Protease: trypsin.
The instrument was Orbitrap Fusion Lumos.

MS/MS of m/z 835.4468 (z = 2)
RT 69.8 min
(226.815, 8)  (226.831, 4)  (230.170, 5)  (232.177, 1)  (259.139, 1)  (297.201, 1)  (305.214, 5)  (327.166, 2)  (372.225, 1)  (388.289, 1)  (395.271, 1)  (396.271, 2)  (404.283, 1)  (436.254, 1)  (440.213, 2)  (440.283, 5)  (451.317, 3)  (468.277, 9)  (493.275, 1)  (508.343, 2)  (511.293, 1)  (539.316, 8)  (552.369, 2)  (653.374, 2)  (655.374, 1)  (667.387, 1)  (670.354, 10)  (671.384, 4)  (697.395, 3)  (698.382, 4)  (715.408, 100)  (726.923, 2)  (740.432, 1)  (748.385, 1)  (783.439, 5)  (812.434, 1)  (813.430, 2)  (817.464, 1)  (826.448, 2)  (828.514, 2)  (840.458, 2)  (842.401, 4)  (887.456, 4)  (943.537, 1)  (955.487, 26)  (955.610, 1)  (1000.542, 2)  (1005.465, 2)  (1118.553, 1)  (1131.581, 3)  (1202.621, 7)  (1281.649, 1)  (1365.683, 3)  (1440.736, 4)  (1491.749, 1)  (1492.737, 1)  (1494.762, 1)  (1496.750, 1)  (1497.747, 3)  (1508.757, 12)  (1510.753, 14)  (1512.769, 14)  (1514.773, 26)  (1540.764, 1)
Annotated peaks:
715.41,y7
887.46,y9 +GD
1000.54,y10 +I
1131.58,y11 +M
1202.62,y12 +A
468.28,b1 +[TMTpro]-Y
539.32,b2 +A
670.35,b3 +M
783.44,b4 +I
840.46,b5 +G
955.49,b6 +D
1281.65,b10
259.14,y2-17
372.23,y3-17
697.40,y7-18
698.38,y7-17
440.28,a1
826.45,precursor-18^2
327.17,internal PTGA
305.21,intact tag
Matches:
  [TMTpro]-YAMIGDPTGALTR: 0.99
Mods: a TMTpro tag on the N-terminus
Molecular formula: C67[13C]7H121N17[15N]2O22S
Calculated monoisotopic mass: 1668.8830 Da
Bond coverage: 7 of 12
Neutral mass: 1668.879 Da
Stretches of unproven order: P7-A10, L11-R13